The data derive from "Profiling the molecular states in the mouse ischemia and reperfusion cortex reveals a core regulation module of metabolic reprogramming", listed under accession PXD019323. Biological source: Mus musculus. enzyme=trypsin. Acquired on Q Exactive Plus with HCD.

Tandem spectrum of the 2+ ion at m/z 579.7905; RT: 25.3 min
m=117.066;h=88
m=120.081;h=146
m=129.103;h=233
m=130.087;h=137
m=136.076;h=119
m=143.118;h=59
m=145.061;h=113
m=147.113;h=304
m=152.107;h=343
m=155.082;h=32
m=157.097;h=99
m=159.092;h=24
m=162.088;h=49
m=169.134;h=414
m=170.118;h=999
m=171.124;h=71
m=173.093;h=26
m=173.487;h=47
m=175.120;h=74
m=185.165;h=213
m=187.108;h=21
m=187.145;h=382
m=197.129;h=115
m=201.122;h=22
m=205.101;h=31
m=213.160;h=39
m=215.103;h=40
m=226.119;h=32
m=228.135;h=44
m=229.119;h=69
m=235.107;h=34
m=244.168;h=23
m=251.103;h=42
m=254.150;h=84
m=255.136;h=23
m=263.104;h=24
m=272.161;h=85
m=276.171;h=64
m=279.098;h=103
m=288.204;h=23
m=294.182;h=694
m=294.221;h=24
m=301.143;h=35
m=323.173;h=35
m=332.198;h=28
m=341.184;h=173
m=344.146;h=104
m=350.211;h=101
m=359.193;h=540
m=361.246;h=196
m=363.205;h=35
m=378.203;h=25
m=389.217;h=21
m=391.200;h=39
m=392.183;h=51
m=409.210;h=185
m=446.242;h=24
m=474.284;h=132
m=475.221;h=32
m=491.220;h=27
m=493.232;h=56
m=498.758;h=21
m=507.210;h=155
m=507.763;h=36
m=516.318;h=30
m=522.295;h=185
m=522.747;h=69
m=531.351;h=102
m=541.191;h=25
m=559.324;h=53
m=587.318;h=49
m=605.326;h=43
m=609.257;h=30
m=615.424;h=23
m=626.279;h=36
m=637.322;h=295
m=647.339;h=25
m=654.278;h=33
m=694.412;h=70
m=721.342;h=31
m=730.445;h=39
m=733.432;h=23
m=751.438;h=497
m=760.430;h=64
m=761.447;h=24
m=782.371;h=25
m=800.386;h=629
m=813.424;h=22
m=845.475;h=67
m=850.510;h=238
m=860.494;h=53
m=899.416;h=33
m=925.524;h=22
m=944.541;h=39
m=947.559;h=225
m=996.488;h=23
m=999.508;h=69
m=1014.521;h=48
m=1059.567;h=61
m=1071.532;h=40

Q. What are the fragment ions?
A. 294.182 (y2), 800.386 (y6), 359.193 (b3), 147.113 (y1), 637.322 (y5), 129.103 (y1-H2O), 522.295 (y4), 409.210 (y3), 341.184 (b3-H2O), 507.210 (internal-YDLD), 120.081 (imm F), 130.087 (y1-NH3), 136.076 (imm Y), 145.061 (b2), 344.146 (internal-DLD), 117.066 (a2), 276.171 (y2-H2O), 493.232 (internal-K[hydroxyisobutyryl]YD), 392.183 (y3-NH3), 1014.521 (y7), 1071.532 (y8), 391.200 (y3-H2O), 507.763 (y7++), 782.371 (y6-H2O), 498.758 (y7-H2O++)

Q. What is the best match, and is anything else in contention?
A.
#1 SGK[hydroxyisobutyryl]YDLDFK (very likely)

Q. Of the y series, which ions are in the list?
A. y1, y2, y3, y4, y5, y6, y7 and y8.

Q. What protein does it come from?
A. Alpha-enolase (Eno1, P17182), residues 254 to 262.

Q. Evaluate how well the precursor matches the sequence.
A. The deviation from the calculated m/z of 579.7875 is +5.2 ppm.

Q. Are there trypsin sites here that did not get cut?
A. There are none.